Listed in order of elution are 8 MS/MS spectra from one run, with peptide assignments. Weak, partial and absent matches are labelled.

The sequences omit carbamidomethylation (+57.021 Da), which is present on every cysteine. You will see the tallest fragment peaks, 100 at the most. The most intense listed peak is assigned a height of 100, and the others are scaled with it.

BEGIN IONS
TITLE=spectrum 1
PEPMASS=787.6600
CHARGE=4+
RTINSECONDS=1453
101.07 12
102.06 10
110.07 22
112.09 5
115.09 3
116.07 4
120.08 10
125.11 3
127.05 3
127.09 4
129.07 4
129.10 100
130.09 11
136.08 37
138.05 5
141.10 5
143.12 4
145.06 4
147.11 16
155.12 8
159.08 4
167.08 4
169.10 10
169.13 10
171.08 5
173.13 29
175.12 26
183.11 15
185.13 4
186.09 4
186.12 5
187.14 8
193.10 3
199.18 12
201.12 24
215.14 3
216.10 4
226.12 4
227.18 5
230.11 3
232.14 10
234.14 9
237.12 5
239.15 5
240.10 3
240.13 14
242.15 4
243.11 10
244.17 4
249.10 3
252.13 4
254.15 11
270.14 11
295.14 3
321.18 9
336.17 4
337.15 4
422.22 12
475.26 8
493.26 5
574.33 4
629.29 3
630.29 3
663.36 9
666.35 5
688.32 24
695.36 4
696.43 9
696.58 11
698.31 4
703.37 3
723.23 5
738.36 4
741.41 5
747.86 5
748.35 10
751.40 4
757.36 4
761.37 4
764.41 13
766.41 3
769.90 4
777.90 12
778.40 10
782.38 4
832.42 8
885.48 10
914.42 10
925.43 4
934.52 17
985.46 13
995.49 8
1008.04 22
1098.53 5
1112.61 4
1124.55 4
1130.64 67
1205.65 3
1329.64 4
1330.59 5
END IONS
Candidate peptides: {"LSSTTQN(deam)NTGKPATSSANQKPVGLTGLATSSK": "doubtful", "LSSTTQNN(deam)TGKPATSSANQKPVGLTGLATSSK": "doubtful", "LSSTTQ(deam)NNTGKPATSSANQKPVGLTGLATSSK": "doubtful", "LSSTTQNNTGKPATSSANQKPVGLTGLATSSK picked at isotope +1": "doubtful"}
Protein: Integrator complex subunit 12 (INTS12, Q96CB8)
Interpreted peaks, taking the likeliest candidate: 147.11 [y1], 234.14 [y2], 321.18 [y3], 422.22 [y4], 493.26 [y5], 663.36 [y7], 764.41 [y8], 934.52 [y10], 1130.64 [y12], 1008.04 [y21²⁺], 201.12 [b2], 129.10 [y1-H2O], 130.09 [y1-NH3], 183.11 [b2-H2O], 270.14 [b3-H2O], 173.13 [a2], 242.15 [int(GLA)], 254.15 [int(PVG)], 101.07 [immonium Q]

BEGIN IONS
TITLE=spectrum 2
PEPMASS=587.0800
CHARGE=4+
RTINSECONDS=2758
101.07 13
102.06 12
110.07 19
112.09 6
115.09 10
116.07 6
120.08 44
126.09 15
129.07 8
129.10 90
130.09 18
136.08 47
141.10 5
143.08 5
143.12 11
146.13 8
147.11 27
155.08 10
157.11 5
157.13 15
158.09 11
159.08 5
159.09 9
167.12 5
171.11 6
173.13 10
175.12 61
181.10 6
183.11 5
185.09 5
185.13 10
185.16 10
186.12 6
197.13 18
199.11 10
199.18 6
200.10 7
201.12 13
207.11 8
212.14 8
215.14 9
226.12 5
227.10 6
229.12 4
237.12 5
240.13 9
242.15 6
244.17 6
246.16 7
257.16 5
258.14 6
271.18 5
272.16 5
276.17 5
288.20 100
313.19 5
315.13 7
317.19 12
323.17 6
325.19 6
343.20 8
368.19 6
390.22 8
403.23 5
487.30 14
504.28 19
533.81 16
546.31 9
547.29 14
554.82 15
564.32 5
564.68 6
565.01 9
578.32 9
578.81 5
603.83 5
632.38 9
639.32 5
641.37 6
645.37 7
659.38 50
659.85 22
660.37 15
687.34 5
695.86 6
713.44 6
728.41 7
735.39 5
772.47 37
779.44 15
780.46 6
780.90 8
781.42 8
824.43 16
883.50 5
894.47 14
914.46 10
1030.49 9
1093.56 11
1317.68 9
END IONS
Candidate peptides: {"LPFQRLVREIAQDFKTDLR": "confident"}
Theoretical neutral mass: 2344.3015 Da
Interpreted peaks: 175.12 [y1], 288.20 [y2], 403.23 [y3], 504.28 [y4], 632.38 [y5], 779.44 [y6], 390.22 [y6²⁺], 894.47 [y7], 1093.56 [y9], 547.29 [y9²⁺], 603.83 [y10²⁺], 157.11 [y1-H2O], 158.09 [y1-NH3], 271.18 [y2-NH3], 1317.68 [y11-H2O], 659.85 [y11-NH3²⁺], 313.19 [int(IAQ)], 315.13 [int(AQD)], 101.07 [immonium Q], 102.06 [immonium E], 112.09 [immonium R-NH3], 120.08 [immonium F]

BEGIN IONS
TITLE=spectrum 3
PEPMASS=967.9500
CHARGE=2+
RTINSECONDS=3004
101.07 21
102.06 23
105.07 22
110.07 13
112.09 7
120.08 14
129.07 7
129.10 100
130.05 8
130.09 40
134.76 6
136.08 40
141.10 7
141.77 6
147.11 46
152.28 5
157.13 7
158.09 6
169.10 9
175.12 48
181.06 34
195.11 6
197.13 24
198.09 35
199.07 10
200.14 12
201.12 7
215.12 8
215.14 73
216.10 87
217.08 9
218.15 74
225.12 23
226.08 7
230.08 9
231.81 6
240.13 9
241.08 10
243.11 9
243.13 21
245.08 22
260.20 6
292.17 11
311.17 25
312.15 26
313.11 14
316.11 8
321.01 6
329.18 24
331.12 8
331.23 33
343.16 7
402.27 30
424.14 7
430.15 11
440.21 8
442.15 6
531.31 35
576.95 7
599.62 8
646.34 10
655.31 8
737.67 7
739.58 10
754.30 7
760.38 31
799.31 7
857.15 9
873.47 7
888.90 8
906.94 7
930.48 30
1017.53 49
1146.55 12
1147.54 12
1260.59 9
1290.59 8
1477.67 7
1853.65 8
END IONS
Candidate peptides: {"ELSQN(deam)TDESGLNDEAIAK": "leaning", "ELSQNTDESGLNDEAIAK picked at isotope +1": "doubtful"}
Protein: Replication factor C subunit 1 (RFC1, P35251)
Interpreted peaks, taking the likeliest candidate: 147.11 [y1], 218.15 [y2], 331.23 [y3], 402.27 [y4], 531.31 [y5], 646.34 [y6], 760.38 [y7], 873.47 [y8], 930.48 [y9], 1017.53 [y10], 1146.55 [y11], 1477.67 [y14], 243.13 [b2], 129.10 [y1-H2O], 130.09 [y1-NH3], 200.14 [y2-H2O], 201.12 [y2-NH3], 225.12 [b2-H2O], 312.15 [b3-H2O], 440.21 [b4-H2O], 102.06 [a1], 215.14 [a2], 198.09 [int(SQ-H2O)], 199.07 [int(N(deam)T-H2O)], 216.10 [int(SQ)], 217.08 [int(N(deam)T)], 230.08 [int(ND)], 245.08 [int(DE)], 311.17 [int(LSQ-H2O)], 313.11 [int(SQN(deam)-H2O)], 316.11 [int(DEA)], 329.18 [int(LSQ)], 331.12 [int(SQN(deam))], 343.16 [int(LND)], 430.15 [int(NDEA)], 101.07 [immonium Q]

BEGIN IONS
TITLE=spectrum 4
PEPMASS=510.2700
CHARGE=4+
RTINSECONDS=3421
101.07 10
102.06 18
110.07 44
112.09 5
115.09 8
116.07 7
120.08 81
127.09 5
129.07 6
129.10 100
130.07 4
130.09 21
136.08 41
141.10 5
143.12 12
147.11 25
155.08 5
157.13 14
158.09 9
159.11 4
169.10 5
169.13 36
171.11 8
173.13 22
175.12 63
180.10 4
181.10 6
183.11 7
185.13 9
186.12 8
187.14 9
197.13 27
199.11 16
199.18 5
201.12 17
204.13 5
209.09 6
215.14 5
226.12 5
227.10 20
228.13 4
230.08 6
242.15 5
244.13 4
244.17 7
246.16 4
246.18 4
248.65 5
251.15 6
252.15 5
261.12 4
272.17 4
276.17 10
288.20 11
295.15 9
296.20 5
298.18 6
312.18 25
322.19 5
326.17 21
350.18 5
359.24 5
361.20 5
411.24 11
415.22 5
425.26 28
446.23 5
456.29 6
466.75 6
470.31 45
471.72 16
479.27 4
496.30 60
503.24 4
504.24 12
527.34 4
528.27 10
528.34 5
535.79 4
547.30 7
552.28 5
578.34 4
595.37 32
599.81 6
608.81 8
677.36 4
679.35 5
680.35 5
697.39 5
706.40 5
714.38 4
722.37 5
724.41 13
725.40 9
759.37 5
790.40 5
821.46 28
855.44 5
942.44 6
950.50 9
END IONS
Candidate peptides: {"(carb)-AFKDTGKTPVEPEVAIHR": "fairly confident"}
Theoretical neutral mass: 2037.0643 Da; Protein: Small ribosomal subunit protein uS10 (RPS20, P60866)
Interpreted peaks: 175.12 [y1], 312.18 [y2], 425.26 [y3], 496.30 [y4], 248.65 [y4²⁺], 595.37 [y5], 724.41 [y6], 821.46 [y7], 411.24 [y7²⁺], 950.50 [y8], 722.37 [b13²⁺], 158.09 [y1-NH3], 295.15 [y2-NH3], 479.27 [y4-NH3], 578.34 [y5-NH3], 706.40 [y6-H2O], 466.75 [y8-H2O²⁺], 535.79 [b10-H2O²⁺], 855.44 [b16-NH3²⁺], 298.18 [int(TPV)], 322.19 [int(AIH)], 326.17 [int(PVE)], 102.06 [immonium E], 110.07 [immonium H], 112.09 [immonium R-NH3], 120.08 [immonium F]

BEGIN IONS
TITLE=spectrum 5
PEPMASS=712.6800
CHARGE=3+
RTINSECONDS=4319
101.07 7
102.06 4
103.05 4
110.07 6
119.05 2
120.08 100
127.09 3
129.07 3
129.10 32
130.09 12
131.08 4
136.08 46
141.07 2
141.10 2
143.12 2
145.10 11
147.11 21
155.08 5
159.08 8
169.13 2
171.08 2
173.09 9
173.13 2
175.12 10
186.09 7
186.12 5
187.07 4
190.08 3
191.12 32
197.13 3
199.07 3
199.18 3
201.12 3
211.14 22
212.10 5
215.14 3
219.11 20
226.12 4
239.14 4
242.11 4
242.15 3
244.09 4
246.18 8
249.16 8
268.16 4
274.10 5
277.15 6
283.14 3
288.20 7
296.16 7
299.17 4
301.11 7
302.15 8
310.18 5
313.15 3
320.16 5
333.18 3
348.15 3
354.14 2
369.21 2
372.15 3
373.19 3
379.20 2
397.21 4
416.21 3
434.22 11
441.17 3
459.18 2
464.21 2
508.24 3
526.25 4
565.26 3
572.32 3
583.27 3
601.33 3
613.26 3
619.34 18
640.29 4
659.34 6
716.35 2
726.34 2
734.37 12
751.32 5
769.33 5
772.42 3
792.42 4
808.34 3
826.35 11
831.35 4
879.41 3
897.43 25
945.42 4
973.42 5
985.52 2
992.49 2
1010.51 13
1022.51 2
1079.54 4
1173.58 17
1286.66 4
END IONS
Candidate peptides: {"FATASADGQIYIYDGKTGEK picked at isotope +1": "fairly confident"}
Theoretical neutral mass: 2134.0219 Da; Protein: WD repeat-containing protein 1 (WDR1, O75083)
Interpreted peaks: 147.11 [y1], 333.18 [y3], 434.22 [y4], 619.34 [y6], 310.18 [y6²⁺], 734.37 [y7], 897.43 [y8], 1010.51 [y9], 1173.58 [y10], 1286.66 [y11], 219.11 [b2], 320.16 [b3], 129.10 [y1-H2O], 130.09 [y1-NH3], 416.21 [y4-H2O], 601.33 [y6-H2O], 716.35 [y7-H2O], 879.41 [y8-H2O], 302.15 [b3-H2O], 373.19 [b4-H2O], 191.12 [a2], 131.08 [int(AS-CO)], 141.07 [int(AS-H2O)], 145.10 [int(AT-CO)], 155.08 [int(AT-H2O)], 159.08 [int(AS)], 173.09 [int(AT)], 186.09 [int(GQ)], 186.12 [int(GK)], 187.07 [int(AD)], 242.15 [int(QI)], 244.09 [int(ADG)], 249.16 [int(IY-CO)], 274.10 [int(SAD)], 277.15 [int(IY)], 299.17 [int(GQI)], 301.11 [int(DGQ)], 372.15 [int(ADGQ)], 464.21 [int(YDGK)], 101.07 [immonium Q], 102.06 [immonium E], 120.08 [immonium F], 136.08 [immonium Y]

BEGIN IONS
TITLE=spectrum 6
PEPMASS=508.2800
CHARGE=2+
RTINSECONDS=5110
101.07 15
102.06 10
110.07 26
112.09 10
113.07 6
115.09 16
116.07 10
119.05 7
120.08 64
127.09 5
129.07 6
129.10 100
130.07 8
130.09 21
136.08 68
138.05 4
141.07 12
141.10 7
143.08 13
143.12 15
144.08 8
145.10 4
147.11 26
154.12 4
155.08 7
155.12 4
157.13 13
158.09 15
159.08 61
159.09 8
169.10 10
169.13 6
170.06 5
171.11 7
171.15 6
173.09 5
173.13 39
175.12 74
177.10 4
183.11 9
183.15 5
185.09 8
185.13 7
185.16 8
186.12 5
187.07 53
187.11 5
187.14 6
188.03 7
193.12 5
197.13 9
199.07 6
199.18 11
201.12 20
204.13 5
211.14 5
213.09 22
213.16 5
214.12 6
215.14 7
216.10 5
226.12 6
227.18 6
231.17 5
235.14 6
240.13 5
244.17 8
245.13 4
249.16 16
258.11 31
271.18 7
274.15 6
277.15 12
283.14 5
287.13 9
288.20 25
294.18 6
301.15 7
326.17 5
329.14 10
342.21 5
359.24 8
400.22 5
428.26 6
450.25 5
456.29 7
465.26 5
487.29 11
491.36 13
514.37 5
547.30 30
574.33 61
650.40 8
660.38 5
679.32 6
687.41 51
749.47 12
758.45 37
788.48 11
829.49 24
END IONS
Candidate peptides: {"N(deam)AAALSQALR": "confident"}
Theoretical neutral mass: 1014.5458 Da; Protein: Selenoprotein H (SELENOH, Q8IZQ5)
Interpreted peaks: 175.12 [y1], 288.20 [y2], 359.24 [y3], 574.33 [y5], 687.41 [y6], 758.45 [y7], 829.49 [y8], 187.07 [b2], 258.11 [b3], 329.14 [b4], 158.09 [y1-NH3], 271.18 [y2-NH3], 342.21 [y3-NH3], 159.08 [a2], 301.15 [a4], 214.12 [int(AAA)], 287.13 [int(SQA)], 400.22 [int(ALSQ)], 101.07 [immonium Q], 112.09 [immonium R-NH3]

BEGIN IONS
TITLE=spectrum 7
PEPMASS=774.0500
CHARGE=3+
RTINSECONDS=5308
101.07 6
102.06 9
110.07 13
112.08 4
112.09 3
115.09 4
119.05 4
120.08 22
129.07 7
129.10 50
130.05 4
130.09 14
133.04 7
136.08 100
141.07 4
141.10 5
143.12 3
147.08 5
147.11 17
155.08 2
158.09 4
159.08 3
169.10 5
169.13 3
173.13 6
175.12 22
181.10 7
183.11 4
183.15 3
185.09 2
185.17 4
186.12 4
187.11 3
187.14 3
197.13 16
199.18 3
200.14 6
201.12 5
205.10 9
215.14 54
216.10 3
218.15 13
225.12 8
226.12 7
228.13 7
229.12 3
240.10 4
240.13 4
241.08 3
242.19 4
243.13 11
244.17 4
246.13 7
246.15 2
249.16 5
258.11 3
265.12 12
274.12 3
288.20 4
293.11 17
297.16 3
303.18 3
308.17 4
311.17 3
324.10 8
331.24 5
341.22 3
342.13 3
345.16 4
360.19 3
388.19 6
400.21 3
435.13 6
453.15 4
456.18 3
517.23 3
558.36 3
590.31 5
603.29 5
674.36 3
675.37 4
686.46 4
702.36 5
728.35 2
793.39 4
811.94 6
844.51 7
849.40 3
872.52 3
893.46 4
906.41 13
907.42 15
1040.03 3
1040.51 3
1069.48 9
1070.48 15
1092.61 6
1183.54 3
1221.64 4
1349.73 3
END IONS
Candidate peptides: {"ELYEYCIKEGYADKNLIAK": "fairly confident"}
Theoretical neutral mass: 2319.1457 Da; Protein: Protein BUD31 homolog (BUD31, P41223)
Interpreted peaks: 147.11 [y1], 218.15 [y2], 331.24 [y3], 558.36 [y5], 686.46 [y6], 872.52 [y8], 1092.61 [y10], 1221.64 [y11], 1349.73 [y12], 675.37 [y12²⁺], 811.94 [y14²⁺], 893.46 [y15²⁺], 243.13 [b2], 129.10 [y1-H2O], 130.09 [y1-NH3], 200.14 [y2-H2O], 201.12 [y2-NH3], 225.12 [b2-H2O], 388.19 [b3-H2O], 517.23 [b4-H2O], 102.06 [a1], 215.14 [a2], 341.22 [int(NLI)], 435.13 [int(EYC-H2O)], 453.15 [int(EYC)], 456.18 [int(YEY)], 133.04 [immonium C(cam)], 136.08 [immonium Y]

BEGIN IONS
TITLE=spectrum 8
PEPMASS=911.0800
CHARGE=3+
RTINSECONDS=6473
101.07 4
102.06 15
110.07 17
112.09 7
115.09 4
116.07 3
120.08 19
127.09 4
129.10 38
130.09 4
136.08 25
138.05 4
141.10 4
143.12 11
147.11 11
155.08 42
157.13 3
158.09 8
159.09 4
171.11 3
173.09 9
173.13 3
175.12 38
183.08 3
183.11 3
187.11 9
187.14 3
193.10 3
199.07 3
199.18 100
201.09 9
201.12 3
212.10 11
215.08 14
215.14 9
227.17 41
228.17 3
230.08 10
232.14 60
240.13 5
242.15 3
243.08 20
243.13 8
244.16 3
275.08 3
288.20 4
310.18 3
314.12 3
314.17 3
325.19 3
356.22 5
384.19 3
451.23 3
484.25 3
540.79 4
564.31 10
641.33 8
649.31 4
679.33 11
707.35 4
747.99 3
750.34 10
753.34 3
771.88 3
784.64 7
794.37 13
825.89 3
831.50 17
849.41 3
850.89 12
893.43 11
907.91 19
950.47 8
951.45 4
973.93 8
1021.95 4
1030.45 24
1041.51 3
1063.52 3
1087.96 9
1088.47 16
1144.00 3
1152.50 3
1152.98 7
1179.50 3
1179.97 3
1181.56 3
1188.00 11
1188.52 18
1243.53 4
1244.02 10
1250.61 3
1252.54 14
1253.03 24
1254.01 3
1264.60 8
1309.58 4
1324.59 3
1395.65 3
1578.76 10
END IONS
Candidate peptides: {"LIEAEDNMNCQMSNITVTYRDGR picked at isotope +1": "tentative", "LIEAEDN(deam)MNCQMSNITVTYRDGR": "doubtful", "LIEAEDNMN(deam)CQMSNITVTYRDGR": "doubtful"}
Protein: Small nuclear ribonucleoprotein Sm D3 (SNRPD3, P62318)
Interpreted peaks, taking the likeliest candidate: 175.12 [y1], 232.14 [y2], 384.19 [y6²⁺], 484.25 [y8²⁺], 540.79 [y9²⁺], 641.33 [y11²⁺], 850.89 [y14²⁺], 907.91 [y15²⁺], 1087.96 [y18²⁺], 1152.50 [y19²⁺], 1188.00 [y20²⁺], 1252.54 [y21²⁺], 227.17 [b2], 356.22 [b3], 1030.45 [b9], 158.09 [y1-NH3], 243.13 [y4-H2O²⁺], 649.31 [y5-NH3], 750.34 [y6-NH3], 849.41 [y7-NH3], 950.47 [y8-NH3], 1395.65 [y12-NH3], 1021.95 [y17-NH3²⁺], 1144.00 [y19-NH3²⁺], 1179.50 [y20-NH3²⁺], 1243.53 [y21-H2O²⁺], 1244.02 [y21-NH3²⁺], 199.18 [a2], 173.09 [int(EA-CO)], 173.13 [int(TV-CO)], 183.08 [int(EA-H2O)], 183.11 [int(TV-H2O)], 187.14 [int(IT-CO)], 201.09 [int(EA)], 201.12 [int(TV)], 215.14 [int(IT)], 230.08 [int(DN)], 275.08 [int(NC)], 314.17 [int(IEA)], 101.07 [immonium Q], 102.06 [immonium E], 112.09 [immonium R-NH3], 136.08 [immonium Y], 1088.47 [y18²⁺ 13C]

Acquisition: The biological source of the sample is Homo sapiens. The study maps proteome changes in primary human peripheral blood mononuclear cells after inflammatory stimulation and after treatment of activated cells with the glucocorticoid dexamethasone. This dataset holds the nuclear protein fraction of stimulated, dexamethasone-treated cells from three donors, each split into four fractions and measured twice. Sample conditions: material: peripheral blood mononuclear cells; treatment: inflammatory stimulation plus dexamethasone; extract: nuclear proteins; method: Q Exactive LC-MS/MS. Digested with trypsin. The data were collected using HCD fragmentation.